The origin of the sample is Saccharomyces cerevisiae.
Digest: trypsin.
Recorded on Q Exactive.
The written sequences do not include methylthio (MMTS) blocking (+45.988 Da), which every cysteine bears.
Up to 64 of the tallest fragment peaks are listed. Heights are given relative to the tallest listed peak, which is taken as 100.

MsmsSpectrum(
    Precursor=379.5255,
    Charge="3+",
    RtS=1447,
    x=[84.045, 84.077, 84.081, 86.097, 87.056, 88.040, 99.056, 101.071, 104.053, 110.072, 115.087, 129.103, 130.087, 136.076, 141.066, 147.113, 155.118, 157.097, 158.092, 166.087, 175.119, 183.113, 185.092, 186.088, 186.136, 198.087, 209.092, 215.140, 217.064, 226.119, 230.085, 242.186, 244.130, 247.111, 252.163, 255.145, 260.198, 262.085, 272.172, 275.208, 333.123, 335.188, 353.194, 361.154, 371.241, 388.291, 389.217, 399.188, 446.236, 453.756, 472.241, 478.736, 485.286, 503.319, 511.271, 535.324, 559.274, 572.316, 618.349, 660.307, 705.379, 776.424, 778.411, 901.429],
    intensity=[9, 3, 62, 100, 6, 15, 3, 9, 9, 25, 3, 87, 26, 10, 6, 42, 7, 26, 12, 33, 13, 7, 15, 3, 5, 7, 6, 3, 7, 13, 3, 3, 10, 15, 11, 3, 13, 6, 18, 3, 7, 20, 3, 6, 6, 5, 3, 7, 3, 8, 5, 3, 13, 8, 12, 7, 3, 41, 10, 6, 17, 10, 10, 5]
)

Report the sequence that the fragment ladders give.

Neutral precursor mass: 1135.555 Da, from m/z 379.5255 at charge 3+.

y series, C-terminal end first, starting from the mass of water plus a proton (19.018):
y1 147.113: +128.095 = K
y2 260.198: +113.085 = L/I
y3 388.291: +128.093 = K
y4 503.319: +115.028 = D
y5 618.349: +115.030 = D
y6 705.379: +87.030 = S
y7 776.424: +71.045 = A
Beyond the last y ion, up to the whole peptide (MH+): 360.14 = an unassigned stretch

b ladder, starting at 1.007 for a proton, read from the N-terminus:
b2 247.111: +246.104 = a gap that could be M(+15.99) + V
b3 361.154: +114.043 = N

Partial sequence: <246.104>NASDDKLK. L stands for leucine or isoleucine, which have the same mass.

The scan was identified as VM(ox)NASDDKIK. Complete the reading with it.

VM(ox) accounts for the 246.104 gap (calc. 246.104).
Its calculated mass is 1135.554 Da, and the precursor gives 1135.555.

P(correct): 99%
Fragment matches:
84.081  K-NH3 immonium
86.097  L/I immonium
87.056  N immonium
88.040  D immonium
104.053  M immonium
129.103  y1-H2O
130.087  y1-NH3
147.113  y1
183.113  b2-CH4SO
186.136  y3-NH3++
242.186  y2-H2O
247.111  b2
252.163  y4++
260.198  y2
333.123  internal M(ox)NA
353.194  y6++
361.154  b3
388.291  y3
472.241  internal DDKI
503.319  y4
618.349  y5
705.379  y6
776.424  y7